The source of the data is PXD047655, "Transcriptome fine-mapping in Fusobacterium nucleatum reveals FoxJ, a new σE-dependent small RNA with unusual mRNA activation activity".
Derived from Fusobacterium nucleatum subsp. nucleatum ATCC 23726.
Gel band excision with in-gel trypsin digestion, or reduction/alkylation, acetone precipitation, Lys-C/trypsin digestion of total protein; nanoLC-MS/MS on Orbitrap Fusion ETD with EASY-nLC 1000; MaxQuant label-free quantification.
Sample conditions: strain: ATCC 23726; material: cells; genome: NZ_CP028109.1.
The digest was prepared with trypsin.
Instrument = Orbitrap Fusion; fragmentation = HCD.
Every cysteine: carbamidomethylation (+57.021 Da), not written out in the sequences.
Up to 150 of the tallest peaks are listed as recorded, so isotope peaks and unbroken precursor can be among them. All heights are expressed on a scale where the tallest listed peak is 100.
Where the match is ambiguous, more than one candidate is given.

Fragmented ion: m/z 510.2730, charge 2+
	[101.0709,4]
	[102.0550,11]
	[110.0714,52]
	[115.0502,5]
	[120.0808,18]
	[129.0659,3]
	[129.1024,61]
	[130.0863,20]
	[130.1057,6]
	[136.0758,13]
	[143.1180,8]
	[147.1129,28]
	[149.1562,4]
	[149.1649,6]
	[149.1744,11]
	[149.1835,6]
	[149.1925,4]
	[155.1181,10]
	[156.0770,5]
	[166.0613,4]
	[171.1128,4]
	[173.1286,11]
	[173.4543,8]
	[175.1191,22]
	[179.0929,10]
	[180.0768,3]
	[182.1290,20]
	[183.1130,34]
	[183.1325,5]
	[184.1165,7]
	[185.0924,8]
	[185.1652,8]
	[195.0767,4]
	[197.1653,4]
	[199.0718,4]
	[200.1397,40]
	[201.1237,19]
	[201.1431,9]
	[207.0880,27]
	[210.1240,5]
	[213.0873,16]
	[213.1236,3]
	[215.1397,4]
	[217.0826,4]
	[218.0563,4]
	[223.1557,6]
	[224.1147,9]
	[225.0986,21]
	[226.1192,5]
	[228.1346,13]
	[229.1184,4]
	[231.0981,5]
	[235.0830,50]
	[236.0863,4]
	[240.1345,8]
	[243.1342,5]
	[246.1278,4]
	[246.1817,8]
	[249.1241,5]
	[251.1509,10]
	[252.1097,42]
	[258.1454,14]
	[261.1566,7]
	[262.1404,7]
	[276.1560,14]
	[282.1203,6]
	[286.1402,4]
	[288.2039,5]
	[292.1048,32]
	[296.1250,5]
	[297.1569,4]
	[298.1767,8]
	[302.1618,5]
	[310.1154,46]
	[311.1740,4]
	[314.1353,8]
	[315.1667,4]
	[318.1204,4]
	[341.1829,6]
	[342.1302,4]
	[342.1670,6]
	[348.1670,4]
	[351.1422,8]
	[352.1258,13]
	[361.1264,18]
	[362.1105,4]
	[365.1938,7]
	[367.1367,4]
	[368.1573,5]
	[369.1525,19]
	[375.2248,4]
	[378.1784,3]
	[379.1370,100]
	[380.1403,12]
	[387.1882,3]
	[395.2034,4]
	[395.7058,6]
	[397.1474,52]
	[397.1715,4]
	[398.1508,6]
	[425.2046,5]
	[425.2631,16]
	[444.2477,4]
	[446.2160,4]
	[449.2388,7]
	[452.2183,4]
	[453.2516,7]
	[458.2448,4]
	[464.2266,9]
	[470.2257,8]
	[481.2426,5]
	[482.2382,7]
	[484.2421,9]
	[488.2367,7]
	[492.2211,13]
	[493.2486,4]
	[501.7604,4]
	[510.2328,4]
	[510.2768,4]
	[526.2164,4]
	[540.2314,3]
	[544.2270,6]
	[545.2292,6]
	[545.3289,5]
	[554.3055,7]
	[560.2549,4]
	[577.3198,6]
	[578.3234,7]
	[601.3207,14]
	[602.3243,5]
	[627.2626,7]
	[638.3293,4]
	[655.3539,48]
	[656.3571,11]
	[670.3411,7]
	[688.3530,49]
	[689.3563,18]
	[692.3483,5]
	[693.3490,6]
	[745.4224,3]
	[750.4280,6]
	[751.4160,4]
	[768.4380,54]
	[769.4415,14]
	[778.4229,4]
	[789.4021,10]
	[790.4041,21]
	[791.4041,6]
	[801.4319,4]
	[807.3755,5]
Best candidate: NHLTEHLR
Confidence in the match: 99%
Formula: C43H70N16O13; Calculated monoisotopic mass: 1018.5308 Da; Cleavages seen: 7 of 7; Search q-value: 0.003; Species: Fusobacterium nucleatum; Precursor neutral mass: 1018.531 Da; Order taken from the database: none
Fragment assignments:
| m/z | ion |
|---|---|
| 102.06 | Imm-E |
| 110.07 | Imm-H |
| 175.12 | y(1) |
| 224.11 | a(2) |
| 235.08 | b(2)-NH3 |
| 236.09 | b(2)-NH3 M+1 |
| 252.11 | b(2) |
| 288.20 | y(2) |
| 348.17 | b(3)-NH3 |
| 365.19 | b(3) |
| 368.16 | internal-TEH |
| 425.26 | y(3) |
| 444.25 | y(7)-H2O++ |
| 453.25 | y(7)++ |
| 481.24 | internal-HLTE |
| 501.76 | precursor-NH3++ |
| 510.28 | precursor++ |
| 554.31 | y(4) |
| 638.33 | y(5)-NH3 |
| 655.35 | y(5) |
| 656.36 | y(5) M+1 |
| 750.43 | y(6)-H2O |
| 751.42 | y(6)-NH3 |
| 768.44 | y(6) |
| 769.44 | y(6) M+1 |